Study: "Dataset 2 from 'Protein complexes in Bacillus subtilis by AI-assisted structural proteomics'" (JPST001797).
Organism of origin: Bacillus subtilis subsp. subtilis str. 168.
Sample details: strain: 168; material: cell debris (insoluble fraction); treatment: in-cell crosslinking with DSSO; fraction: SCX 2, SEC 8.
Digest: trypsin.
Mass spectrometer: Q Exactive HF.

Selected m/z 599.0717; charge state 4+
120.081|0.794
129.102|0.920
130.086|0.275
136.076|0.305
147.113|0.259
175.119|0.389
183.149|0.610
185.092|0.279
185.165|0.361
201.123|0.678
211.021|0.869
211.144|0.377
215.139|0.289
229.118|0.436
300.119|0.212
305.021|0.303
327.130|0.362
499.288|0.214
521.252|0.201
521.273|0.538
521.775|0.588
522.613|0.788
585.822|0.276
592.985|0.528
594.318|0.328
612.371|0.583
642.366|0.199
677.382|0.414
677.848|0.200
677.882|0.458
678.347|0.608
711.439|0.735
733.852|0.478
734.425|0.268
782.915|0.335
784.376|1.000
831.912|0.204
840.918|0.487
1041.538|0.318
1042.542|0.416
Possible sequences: not identified
Observed mass: 2392.258 Da